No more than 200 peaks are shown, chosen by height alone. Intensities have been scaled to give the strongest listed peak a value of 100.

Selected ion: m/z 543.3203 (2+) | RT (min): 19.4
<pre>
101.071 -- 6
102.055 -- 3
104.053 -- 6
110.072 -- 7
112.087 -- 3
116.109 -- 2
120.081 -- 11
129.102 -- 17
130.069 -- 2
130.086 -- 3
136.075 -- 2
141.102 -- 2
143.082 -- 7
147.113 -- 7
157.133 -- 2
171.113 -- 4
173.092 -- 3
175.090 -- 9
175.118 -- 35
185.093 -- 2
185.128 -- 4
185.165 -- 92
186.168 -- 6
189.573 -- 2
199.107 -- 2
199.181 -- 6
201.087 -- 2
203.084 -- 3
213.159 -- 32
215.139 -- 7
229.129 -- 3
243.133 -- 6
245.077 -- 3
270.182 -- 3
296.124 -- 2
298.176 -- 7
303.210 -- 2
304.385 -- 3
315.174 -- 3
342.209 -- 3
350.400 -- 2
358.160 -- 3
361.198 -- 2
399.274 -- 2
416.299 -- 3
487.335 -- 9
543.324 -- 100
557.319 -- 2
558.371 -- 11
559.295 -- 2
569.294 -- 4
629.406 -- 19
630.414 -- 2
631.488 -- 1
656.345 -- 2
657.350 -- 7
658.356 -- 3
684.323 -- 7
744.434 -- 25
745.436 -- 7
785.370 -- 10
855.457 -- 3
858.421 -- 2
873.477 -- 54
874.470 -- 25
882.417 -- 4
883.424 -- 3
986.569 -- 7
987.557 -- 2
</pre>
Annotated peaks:
a2+: 185.165
y8+: 873.477
y1+: 175.118
b2+: 213.159
y7+: 744.434
y6+: 629.406
y5+: 558.371
y4+: 487.335
int LE-CO: 215.139
y7+ isotope: 745.436
y9+: 986.569
int AA: 143.082
a2+ isotope: 186.168
int LE: 243.133
int AL: 185.128
imm E: 102.055
imm R-NH3: 112.087
int ED: 245.077
y3+: 416.299
int LED: 358.160
int AL-CO: 157.133
y6+ isotope: 630.414
y2+: 303.210
y3-NH3+: 399.274
Peptide: VLEDAAALKR
Posterior probability: 0.99
PTMs: none | Theoretical neutral mass: 1084.6241 Da | Bonds covered: 9 of 9 | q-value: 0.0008 | Protein: Uncharacterized protein (PCOR1329_LOCUS72777, A0ABN9X6K0) | Precursor neutral mass: 1084.626 Da | Order not fixed by the main ion series: none

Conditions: The sample analysed here came from Prorocentrum donghaiense. Experimental condition: material: cells (field phytoplankton); setting: coastal sea, dinoflagellate bloom area; extract: tryptic peptides, high-pH reversed-phase fraction. Digestion protease: trypsin. MS/MS on Q Exactive HF, fragmentation by HCD.